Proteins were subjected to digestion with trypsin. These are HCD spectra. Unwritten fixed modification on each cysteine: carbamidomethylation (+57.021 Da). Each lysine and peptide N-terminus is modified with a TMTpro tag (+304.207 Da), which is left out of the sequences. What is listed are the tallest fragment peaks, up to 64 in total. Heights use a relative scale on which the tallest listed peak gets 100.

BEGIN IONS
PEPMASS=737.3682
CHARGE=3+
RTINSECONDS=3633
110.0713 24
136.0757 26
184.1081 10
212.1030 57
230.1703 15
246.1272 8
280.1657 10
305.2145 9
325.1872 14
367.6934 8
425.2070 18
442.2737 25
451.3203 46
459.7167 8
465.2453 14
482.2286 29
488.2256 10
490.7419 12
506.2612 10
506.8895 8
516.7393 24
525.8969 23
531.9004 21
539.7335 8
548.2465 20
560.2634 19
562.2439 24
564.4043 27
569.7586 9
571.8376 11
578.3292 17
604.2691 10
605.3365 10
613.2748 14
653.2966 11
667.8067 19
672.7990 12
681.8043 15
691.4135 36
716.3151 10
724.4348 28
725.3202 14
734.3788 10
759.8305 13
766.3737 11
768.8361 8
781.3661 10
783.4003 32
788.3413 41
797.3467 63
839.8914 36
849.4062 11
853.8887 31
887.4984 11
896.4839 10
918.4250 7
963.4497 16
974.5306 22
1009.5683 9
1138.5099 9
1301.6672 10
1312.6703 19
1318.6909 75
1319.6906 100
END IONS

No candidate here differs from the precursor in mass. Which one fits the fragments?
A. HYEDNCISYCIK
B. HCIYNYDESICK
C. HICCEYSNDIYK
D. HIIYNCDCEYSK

Final answer: A, HYEDNCISYCIK.

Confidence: 0.99
Assigned peaks: 451.3203 is y1, 482.2286 is b5^2+, 724.4348 is y3, 564.4043 is y2, 136.0757 is imm. Y, 442.2737 is b1, 562.2439 is b6^2+, 110.0713 is imm. H, 974.5306 is y5, 425.2070 is b4^2+, 963.4497 is b5, 887.4984 is y4, 849.4062 is b4, 653.2966 is b8-H2O^2+, 605.3365 is b2, 734.3788 is b3, 305.2145 is tag ion, 367.6934 is b3^2+